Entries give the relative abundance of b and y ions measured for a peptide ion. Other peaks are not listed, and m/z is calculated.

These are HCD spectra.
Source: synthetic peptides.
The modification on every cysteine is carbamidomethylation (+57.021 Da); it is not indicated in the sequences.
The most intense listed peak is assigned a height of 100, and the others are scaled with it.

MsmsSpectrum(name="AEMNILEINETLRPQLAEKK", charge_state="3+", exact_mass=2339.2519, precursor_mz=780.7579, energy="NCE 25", mz_values=np.array([147.113,201.087,275.208,332.127,446.170,485.296,541.838,559.254,592.362,656.883,672.339,713.904,770.446,801.381,813.483,834.968,891.510,914.465,948.052,1005.073,1070.593]), intensity_values=np.array([3.0,18.0,2.0,3.0,12.0,2.0,1.0,19.0,1.0,2.0,4.0,13.0,21.0,3.0,2.0,43.0,100.0,1.0,23.0,26.0,19.0]), label=["y1","b2","y2","b3","b4","y8(2+)","y9(2+)","b5","y10(2+)","y11(2+)","b6","y12(2+)","y13(2+)","b7","y7","y14(2+)","y15(2+)","b8","y16(2+)","y17(2+)","y18(2+)"])

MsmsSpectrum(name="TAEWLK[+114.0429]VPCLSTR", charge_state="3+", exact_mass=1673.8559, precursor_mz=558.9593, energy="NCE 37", mz_values=np.array([173.092,175.119,276.167,302.135,363.199,367.187,476.283,488.214,601.298,636.313,733.366,832.435,843.436,1074.572,1187.656]), intensity_values=np.array([24.0,10.0,1.0,12.0,7.0,18.0,16.0,5.0,4.0,24.0,100.0,21.0,3.0,9.0,3.0]), label=["b2","y1","y2","b3","y3","y6(2+)","y4","b4","b5","y5","y6","y7","b6","y8","y9"])

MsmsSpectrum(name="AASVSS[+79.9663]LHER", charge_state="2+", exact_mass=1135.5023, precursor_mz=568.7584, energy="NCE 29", mz_values=np.array([143.081,175.119,230.114,304.162,329.182,404.671,416.214,441.220,454.205,497.721,533.240,554.305,721.303,808.335,907.403,994.435]), intensity_values=np.array([84.0,57.0,100.0,44.0,14.0,17.0,12.0,63.0,48.0,89.0,42.0,30.0,31.0,90.0,27.0,53.0]), label=["b2","y1","b3","y2","b4","y6(2+)","b5","y3","y7(2+)","y8(2+)","y9(2+)","y4","y5","y6","y7","y8"])

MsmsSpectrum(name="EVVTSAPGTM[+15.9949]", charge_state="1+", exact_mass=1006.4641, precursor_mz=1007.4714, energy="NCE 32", mz_values=np.array([166.053,229.118,267.101,324.122,328.187,421.175,429.234,492.212]), intensity_values=np.array([3.0,3.0,7.0,4.0,3.0,100.0,2.0,9.0]), label=["y1","b2","y2","y3","b3","y4","b4","y5"])

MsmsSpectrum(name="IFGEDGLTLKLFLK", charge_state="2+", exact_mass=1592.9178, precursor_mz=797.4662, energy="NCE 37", mz_values=np.array([147.113,260.197,261.160,318.181,407.265,520.349,648.444,667.390,740.924,761.528,862.576,1032.682,1074.583,1187.667,1276.751,1333.773,1334.735]), intensity_values=np.array([100.0,55.0,66.0,24.0,35.0,30.0,28.0,17.0,13.0,21.0,39.0,20.0,38.0,13.0,14.0,40.0,29.0]), label=["y1","y2","b2","b3","y3","y4","y5","y12(2+)","y13(2+)","y6","y7","y9","b10","b11","y11","y12","b12"])

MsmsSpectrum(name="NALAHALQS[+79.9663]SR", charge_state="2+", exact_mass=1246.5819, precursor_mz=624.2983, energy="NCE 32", mz_values=np.array([175.119,186.087,262.151,299.171,370.208,439.698,507.267,531.758,578.305,670.292,691.389,741.329,819.447,878.388,949.425]), intensity_values=np.array([17.0,71.0,39.0,100.0,19.0,9.0,32.0,7.0,30.0,6.0,14.0,12.0,4.0,18.0,13.0]), label=["y1","b2","y2","b3","b4","y7(2+)","b5","y9(2+)","b6","y5","b7","y6","b8","y7","y8"])

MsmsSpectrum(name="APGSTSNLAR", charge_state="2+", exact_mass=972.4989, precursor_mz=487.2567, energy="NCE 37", mz_values=np.array([169.097,175.119,226.119,246.156,359.240,451.738,473.283,560.315,661.363,748.395,805.416,902.469]), intensity_values=np.array([10.0,12.0,3.0,4.0,4.0,24.0,6.0,17.0,18.0,29.0,100.0,8.0]), label=["b2","y1","b3","y2","y3","y9(2+)","y4","y5","y6","y7","y8","y9"])

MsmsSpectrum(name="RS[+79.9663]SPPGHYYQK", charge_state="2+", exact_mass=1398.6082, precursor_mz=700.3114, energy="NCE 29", mz_values=np.array([147.113,275.171,324.107,400.166,438.235,481.698,601.298,627.259,799.325,962.388,989.484,1125.451]), intensity_values=np.array([15.0,37.0,39.0,31.0,56.0,48.0,47.0,100.0,37.0,30.0,51.0,34.0]), label=["y1","y2","b2","b7(2+)","y3","b8(2+)","y4","b10(2+)","b7","b8","y8","b9"])

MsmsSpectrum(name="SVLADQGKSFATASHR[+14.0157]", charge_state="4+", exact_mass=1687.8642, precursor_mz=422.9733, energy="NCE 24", mz_values=np.array([187.108,189.135,207.116,242.635,293.159,300.192,326.194,328.677,400.219,401.879,402.212,413.226,440.221,445.728,463.901,484.263,501.595,509.775,534.618,538.286,552.788,585.310,602.315,603.312,656.347,659.829,695.347,803.416,890.448]), intensity_values=np.array([46.0,6.0,6.0,6.0,15.0,4.0,7.0,6.0,1.0,6.0,4.0,30.0,16.0,7.0,45.0,28.0,100.0,1.0,1.0,22.0,3.0,30.0,19.0,3.0,9.0,86.0,58.0,4.0,9.0]), label=["b2","y1","y3(2+)","y4(2+)","y5(2+)","b3","y2","y6(2+)","b8(2+)","y11(3+)","y7(2+)","y3","y12(3+)","y8(2+)","y13(3+)","y4","y14(3+)","y9(2+)","y15(3+)","y10(2+)","b11(2+)","y5","y11(2+)","b12(2+)","y6","y12(2+)","y13(2+)","y7","y8"])

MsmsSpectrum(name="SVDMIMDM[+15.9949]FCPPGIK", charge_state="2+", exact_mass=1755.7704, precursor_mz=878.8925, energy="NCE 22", mz_values=np.array([147.113,187.108,260.197,302.135,414.271,433.175,511.324,546.259,662.809,671.354,677.300,728.329,785.842,818.423,939.362,965.458,1080.485,1086.430,1211.526,1246.461,1324.610,1455.650,1570.677,1610.672]), intensity_values=np.array([11.0,5.0,3.0,27.0,11.0,28.0,100.0,16.0,7.0,20.0,6.0,12.0,7.0,15.0,5.0,12.0,39.0,9.0,81.0,31.0,21.0,4.0,6.0,5.0]), label=["y1","b2","y2","b3","y4","b4","y5","b5","y11(2+)","y6","b6","y12(2+)","y13(2+)","y7","b8","y8","y9","b9","y10","b10","y11","y12","y13","b14"])

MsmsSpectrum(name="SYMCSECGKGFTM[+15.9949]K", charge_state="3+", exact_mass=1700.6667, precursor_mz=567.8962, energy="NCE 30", mz_values=np.array([147.113,251.103,294.148,382.143,395.196,472.720,537.241,542.264,580.757,599.286,660.773,726.293,784.402,807.825,944.433,1073.475,1160.507,1320.538]), intensity_values=np.array([14.0,53.0,7.0,3.0,7.0,7.0,4.0,2.0,36.0,13.0,89.0,100.0,9.0,3.0,10.0,4.0,11.0,2.0]), label=["y1","b2","y2","b3","y3","y8(2+)","y9(2+)","y4","y10(2+)","y5","y11(2+)","y12(2+)","y7","y13(2+)","y8","y9","y10","y11"])

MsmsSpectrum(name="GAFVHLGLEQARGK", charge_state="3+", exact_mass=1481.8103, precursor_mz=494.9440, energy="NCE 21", mz_values=np.array([276.134,486.285,554.815,604.349,677.883]), intensity_values=np.array([28.6,14.3,85.7,71.4,100.0]), label=["b3","y9(2+)","y10(2+)","y11(2+)","y12(2+)"])

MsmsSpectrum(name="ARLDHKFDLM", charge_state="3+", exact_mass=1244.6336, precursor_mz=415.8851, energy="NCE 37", mz_values=np.array([150.058,228.146,297.161,341.230,361.209,434.743,456.257,492.257,593.315,721.410]), intensity_values=np.array([57.0,12.0,7.0,3.0,42.0,17.0,100.0,22.0,46.0,7.0]), label=["y1","b2","b5(2+)","b3","b6(2+)","b7(2+)","b4","b8(2+)","b5","b6"])